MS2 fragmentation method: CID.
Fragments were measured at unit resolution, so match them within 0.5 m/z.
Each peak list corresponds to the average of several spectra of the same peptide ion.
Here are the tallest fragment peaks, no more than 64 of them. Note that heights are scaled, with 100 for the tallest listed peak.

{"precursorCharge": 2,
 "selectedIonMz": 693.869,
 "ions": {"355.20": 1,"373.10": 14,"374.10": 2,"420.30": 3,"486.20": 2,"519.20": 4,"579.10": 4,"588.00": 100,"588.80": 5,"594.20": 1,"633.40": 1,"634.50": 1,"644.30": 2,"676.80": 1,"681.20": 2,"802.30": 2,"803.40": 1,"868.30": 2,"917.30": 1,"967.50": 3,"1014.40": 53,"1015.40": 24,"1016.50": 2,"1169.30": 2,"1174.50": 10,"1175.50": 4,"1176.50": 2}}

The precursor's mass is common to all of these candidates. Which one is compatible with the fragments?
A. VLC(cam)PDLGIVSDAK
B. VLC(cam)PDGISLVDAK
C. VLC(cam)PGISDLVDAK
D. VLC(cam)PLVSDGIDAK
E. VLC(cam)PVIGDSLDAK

Candidate A.

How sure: 99%
Interpreted peaks: 373.10 b3; 374.10 b3 isotope; 420.30 y4; 519.20 y5; 588.00 y11 2+; 868.30 b8; 967.50 b9; 1014.40 y10; 1015.40 y10 isotope; 1174.50 y11; 1175.50 y11 isotope